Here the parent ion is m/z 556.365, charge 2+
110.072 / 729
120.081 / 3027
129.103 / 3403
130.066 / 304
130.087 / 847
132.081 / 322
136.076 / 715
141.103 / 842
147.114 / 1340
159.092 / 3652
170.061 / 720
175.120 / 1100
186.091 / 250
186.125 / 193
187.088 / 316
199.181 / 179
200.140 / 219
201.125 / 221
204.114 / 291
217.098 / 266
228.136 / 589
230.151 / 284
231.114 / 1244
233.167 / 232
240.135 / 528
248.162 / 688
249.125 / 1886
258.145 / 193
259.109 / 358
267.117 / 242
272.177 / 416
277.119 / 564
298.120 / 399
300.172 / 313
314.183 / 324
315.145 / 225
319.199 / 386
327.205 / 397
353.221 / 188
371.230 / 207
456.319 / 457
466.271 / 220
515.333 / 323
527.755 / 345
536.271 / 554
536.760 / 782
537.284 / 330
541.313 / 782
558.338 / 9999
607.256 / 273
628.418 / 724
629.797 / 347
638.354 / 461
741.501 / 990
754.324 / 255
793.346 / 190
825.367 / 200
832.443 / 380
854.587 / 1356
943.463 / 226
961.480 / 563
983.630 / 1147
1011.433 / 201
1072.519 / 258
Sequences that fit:
1) KEILLNLLR, probability 90%
Modifications: none | Chemical formula: C51H94N14O13 | Calculated monoisotopic mass: 1110.7125 Da | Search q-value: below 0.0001
Peaks accounted for:
110.072 / 729 [unassigned]
120.081 / 3027 [unassigned]
129.103 / 3403 [unassigned]
130.066 / 304 [unassigned]
130.087 / 847 [unassigned]
132.081 / 322 [unassigned]
136.076 / 715 [unassigned]
141.103 / 842 [unassigned]
147.114 / 1340 [unassigned]
159.092 / 3652 [unassigned]
170.061 / 720 [unassigned]
175.120 / 1100 [y1]
186.091 / 250 [unassigned]
186.125 / 193 [unassigned]
187.088 / 316 [unassigned]
199.181 / 179 [unassigned]
200.140 / 219 [unassigned]
201.125 / 221 [unassigned]
204.114 / 291 [unassigned]
217.098 / 266 [unassigned]
228.136 / 589 [unassigned]
230.151 / 284 [a2]
231.114 / 1244 [unassigned]
233.167 / 232 [unassigned]
240.135 / 528 [b2-H2O]
248.162 / 688 [unassigned]
249.125 / 1886 [unassigned]
258.145 / 193 [b2]
259.109 / 358 [unassigned]
267.117 / 242 [unassigned]
272.177 / 416 [unassigned]
277.119 / 564 [unassigned]
298.120 / 399 [unassigned]
300.172 / 313 [unassigned]
314.183 / 324 [unassigned]
315.145 / 225 [unassigned]
319.199 / 386 [unassigned]
327.205 / 397 [unassigned]
353.221 / 188 [b3-H2O]
371.230 / 207 [b3]
456.319 / 457 [unassigned]
466.271 / 220 [unassigned]
515.333 / 323 [y4]
527.755 / 345 [unassigned]
536.271 / 554 [unassigned]
536.760 / 782 [unassigned]
537.284 / 330 [unassigned]
541.313 / 782 [unassigned]
558.338 / 9999 [unassigned]
607.256 / 273 [unassigned]
628.418 / 724 [y5]
629.797 / 347 [unassigned]
638.354 / 461 [unassigned]
741.501 / 990 [y6]
754.324 / 255 [unassigned]
793.346 / 190 [unassigned]
825.367 / 200 [unassigned]
832.443 / 380 [unassigned]
854.587 / 1356 [y7]
943.463 / 226 [unassigned]
961.480 / 563 [unassigned]
983.630 / 1147 [y8]
1011.433 / 201 [unassigned]
1072.519 / 258 [unassigned]

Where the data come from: Proteins were digested with trypsin. Fragmentation mode: HCD.